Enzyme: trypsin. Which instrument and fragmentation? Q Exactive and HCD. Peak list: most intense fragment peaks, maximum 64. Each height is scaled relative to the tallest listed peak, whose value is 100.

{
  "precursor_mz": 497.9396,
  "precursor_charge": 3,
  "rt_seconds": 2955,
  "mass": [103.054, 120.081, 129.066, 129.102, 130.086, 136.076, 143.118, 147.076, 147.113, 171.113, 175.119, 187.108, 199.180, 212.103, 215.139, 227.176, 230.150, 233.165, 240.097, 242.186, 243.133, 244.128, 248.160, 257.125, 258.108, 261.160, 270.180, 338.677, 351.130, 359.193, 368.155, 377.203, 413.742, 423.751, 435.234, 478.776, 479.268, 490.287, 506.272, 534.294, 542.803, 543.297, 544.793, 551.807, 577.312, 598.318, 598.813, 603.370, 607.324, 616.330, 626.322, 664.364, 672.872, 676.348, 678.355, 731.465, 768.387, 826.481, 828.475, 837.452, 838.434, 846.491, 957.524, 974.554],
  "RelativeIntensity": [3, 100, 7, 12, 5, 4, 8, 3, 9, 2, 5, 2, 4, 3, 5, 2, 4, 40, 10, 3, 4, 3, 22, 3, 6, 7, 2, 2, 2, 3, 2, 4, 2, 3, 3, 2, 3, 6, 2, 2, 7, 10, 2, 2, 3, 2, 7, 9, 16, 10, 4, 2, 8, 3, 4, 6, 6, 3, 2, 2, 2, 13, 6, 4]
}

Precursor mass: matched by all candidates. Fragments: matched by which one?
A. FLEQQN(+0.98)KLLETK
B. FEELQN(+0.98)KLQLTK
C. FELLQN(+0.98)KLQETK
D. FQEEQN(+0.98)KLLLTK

Option A, FLEQQN(+0.98)KLLETK. Matched b and y ions: 13 for A, 3 for B, 5 for C and 3 for D.

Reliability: 99%
Marked peaks:
* 120.081 = Imm-F
* 129.102 = y1-H2O
* 130.086 = y1-NH3
* 147.113 = y1
* 199.180 = int(LL-CO)
* 215.139 = int(LE-CO)
* 227.176 = int(LL)
* 230.150 = y2-H2O
* 233.165 = a2
* 240.097 = int(EQ-H2O)
* 242.186 = int(KL)
* 243.133 = int(LE)
* 244.128 = int(N(+0.98)K)
* 248.160 = y2
* 257.125 = int(QQ)
* 258.108 = int(EQ)
* 261.160 = b2
* 359.193 = y3-H2O
* 377.203 = y3
* 423.751 = y7++
* 478.776 = y8-H2O++
* 479.268 = y8-NH3++
* 490.287 = y4
* 542.803 = y9-H2O++
* 543.297 = y9-NH3++
* 551.807 = y9++
* 603.370 = y5
* 607.324 = y10-H2O++
* 616.330 = y10++
* 664.364 = y11-NH3++
* 672.872 = y11++
* 731.465 = y6
* 828.475 = y7-H2O
* 846.491 = y7
* 957.524 = y8-NH3
* 974.554 = y8